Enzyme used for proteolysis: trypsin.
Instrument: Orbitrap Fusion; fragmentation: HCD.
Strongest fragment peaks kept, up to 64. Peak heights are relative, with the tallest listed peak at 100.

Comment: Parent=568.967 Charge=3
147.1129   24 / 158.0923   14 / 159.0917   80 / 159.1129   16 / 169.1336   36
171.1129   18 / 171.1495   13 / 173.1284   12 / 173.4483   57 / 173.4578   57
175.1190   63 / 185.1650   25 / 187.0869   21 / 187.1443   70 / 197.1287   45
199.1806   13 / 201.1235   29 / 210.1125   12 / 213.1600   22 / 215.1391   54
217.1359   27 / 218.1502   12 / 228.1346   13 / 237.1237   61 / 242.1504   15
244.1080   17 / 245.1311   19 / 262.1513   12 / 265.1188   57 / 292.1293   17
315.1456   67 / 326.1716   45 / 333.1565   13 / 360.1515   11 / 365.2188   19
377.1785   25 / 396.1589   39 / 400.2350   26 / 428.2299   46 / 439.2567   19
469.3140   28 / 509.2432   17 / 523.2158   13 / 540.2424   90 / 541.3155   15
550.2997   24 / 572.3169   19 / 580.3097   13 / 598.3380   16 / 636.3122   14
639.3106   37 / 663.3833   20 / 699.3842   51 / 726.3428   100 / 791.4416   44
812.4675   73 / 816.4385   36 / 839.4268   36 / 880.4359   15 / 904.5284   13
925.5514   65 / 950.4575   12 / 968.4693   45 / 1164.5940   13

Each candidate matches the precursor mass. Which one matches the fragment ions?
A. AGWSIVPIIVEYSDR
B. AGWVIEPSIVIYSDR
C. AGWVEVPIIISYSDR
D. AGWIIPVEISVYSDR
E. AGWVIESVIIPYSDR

D - AGWIIPVEISVYSDR.

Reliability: strong, 90%
Ion assignments:
158.09 y1-NH3
159.09 immonium W
175.12 y1
315.15 b3
326.17 int PVE
360.15 y3-NH3
377.18 y3
400.24 a4
428.23 b4
439.26 int IPVE
523.22 y4-NH3
540.24 y4
541.32 b5
639.31 y5
726.34 y6
839.43 y7
950.46 y8-H2O
968.47 y8
1164.59 y10
Another precursor seems to contribute: TYMLYQLGALNAFAK, charge 3, m/z 568.63; its peaks: y1 147.11, y2 218.15, b2 265.12, y3 365.22, b3 396.16, b4 509.24, y5 550.30, y6 663.38, y8 791.44, y9 904.53